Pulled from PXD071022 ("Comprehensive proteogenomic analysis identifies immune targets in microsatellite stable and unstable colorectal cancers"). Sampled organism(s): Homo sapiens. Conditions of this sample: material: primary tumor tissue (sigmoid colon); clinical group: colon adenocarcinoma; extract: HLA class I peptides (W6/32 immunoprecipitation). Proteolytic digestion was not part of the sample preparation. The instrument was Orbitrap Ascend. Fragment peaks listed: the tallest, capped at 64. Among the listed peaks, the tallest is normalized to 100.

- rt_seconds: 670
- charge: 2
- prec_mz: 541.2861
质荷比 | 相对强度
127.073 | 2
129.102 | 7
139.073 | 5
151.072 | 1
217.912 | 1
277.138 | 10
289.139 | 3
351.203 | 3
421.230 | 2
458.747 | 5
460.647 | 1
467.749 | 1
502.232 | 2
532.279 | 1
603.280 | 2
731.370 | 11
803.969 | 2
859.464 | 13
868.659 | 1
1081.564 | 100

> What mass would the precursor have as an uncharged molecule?
M = (m/z − 1.00728) × 2 = 1080.558 Da.

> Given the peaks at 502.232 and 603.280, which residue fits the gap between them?
The gap is 101.048, which matches threonine (T), residue mass 101.048.

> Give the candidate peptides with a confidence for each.
RESETKKGF - 0.99

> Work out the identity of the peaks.
prec = 1081.564, b7 = 859.464, b6 = 731.370, b8(2+) = 458.747, y3 = 351.203, b7-H2O(2+) = 421.230, b4 = 502.232, b5 = 603.280, prec-H2O(2+) = 532.279

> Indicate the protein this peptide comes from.
Src-like-adapter (SLA, Q13239), residues 111 to 119.

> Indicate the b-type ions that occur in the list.
b4, b5, b6, b7 and b8.

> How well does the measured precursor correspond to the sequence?
The computed m/z is 541.2855; the error is therefore +1.2 ppm.

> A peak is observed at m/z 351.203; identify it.
What appears at m/z 351.203 is y3, namely the last 3 residues (KGF), charge 1+.